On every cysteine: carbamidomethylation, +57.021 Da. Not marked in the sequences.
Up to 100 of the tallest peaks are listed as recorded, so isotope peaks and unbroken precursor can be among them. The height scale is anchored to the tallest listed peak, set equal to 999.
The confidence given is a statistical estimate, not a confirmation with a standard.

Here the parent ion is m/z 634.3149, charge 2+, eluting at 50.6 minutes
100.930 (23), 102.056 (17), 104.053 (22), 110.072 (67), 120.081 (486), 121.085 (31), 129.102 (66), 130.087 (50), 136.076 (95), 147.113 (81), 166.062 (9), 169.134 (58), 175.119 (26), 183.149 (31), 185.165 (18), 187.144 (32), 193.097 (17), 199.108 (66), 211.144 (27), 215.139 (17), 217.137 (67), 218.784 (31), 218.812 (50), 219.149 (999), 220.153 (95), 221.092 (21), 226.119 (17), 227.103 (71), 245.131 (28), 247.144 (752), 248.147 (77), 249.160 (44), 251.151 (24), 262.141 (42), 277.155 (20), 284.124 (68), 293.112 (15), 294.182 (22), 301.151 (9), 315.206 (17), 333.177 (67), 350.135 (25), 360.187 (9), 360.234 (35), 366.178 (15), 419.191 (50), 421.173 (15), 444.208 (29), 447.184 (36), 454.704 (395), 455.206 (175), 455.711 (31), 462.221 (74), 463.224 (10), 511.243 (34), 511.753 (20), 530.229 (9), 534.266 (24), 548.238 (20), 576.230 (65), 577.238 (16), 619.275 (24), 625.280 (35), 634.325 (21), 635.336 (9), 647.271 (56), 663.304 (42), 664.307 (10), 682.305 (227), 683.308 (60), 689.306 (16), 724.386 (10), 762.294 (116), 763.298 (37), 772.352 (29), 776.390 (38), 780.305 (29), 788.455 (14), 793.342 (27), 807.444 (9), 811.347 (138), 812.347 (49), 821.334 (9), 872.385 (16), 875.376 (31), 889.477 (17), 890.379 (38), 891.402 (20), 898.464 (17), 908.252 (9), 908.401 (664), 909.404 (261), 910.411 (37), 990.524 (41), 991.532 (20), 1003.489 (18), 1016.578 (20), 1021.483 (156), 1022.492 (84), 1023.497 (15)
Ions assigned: 147.113 y(1); 262.141 y(2); 333.177 y(3); 462.221 y(4); 625.280 y(5); 682.305 y(6); 811.347 y(7); 908.401 y(8); 454.704 y(8)^2; 1021.483 y(9); 511.243 y(9)^2; 247.144 b(2); 129.102 y(1)-H2O; 130.087 y(1)-NH3; 444.208 y(4)-H2O; 793.342 y(7)-H2O; 219.149 a(2); 183.149 internal-LP-CO; 193.097 internal-GY-CO; 199.108 internal-PE-CO; 211.144 internal-LP; 221.092 internal-GY; 227.103 internal-PE; 284.124 internal-PEG; 293.112 internal-YE; 350.135 internal-EGY; 421.173 internal-GYEA; 447.184 internal-PEGY; 576.230 internal-PEGYE; 647.271 internal-PEGYEA; 102.056 imm(E); 120.081 imm(F); 136.076 imm(Y); 121.085 imm(F)+i; 220.153 a(2)+i; 248.147 b(2)+i; 455.206 y(8)^2+i; 455.711 y(8)^2+2i; 463.224 y(4)+i; 577.238 internal-PEGYE+i; 683.308 y(6)+i; 812.347 y(7)+i; 909.404 y(8)+i; 910.411 y(8)+2i; 1022.492 y(9)+i; 1023.497 y(9)+2i
Proposed sequence: FVLPEGYEADK
Conf.: firm, 99%
Not ruled out: nothing close
Explained intensity: 80%
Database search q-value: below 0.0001
Protein: Heat shock protein 22 (Hsp22, P02515)
Location: 111-121
Protein's organism: Drosophila melanogaster
Neutral mass: 1266.615 Da
Order not shown by the fragments: F1-V2

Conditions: Sampled organism(s): Drosophila melanogaster. Sample conditions: material: flight muscle. enzyme=trypsin. MS instrument: Q Exactive HF | fragmentation: HCD.